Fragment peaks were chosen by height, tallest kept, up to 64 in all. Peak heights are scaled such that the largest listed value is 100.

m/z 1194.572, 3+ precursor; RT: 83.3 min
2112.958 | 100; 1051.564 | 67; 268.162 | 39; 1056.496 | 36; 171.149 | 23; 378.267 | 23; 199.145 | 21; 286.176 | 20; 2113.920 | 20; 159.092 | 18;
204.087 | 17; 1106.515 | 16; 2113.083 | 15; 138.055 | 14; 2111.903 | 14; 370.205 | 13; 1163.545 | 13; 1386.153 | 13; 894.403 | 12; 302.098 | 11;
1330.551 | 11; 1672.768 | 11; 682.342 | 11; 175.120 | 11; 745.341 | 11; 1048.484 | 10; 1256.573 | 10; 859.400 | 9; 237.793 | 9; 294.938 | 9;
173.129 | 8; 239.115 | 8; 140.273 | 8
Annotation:
159.092  immonium W
171.149  a2
199.145  b2
239.115  internal-TH
268.162  b3-H2O
286.176  b3
370.205  y3
682.342  b7-NH3
894.403  y15 2+
1106.515  y19 2+
1330.551  y11
1672.768  y14
2112.958  y18
ID: VVSLNGELGDSWIVPLDN[Deamidated]LTKDDLDEEEDTHL
Estimated confidence: 0.80
Alternatives: VVSLN[Deamidated]GELGDSWIVPLDNLTKDDLDEEEDTHL (0.05); another sequence or form (0.15)
The site of the modification is ambiguous.
Protein match: Podocalyxin (PODXL, O00592) | Residues: 527-558 | Neutral mass: 3580.694 Da

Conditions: Species sampled: Homo sapiens. Sample conditions: material: laser-microdissected glomeruli (FFPE kidney biopsy). Digestion protease: trypsin.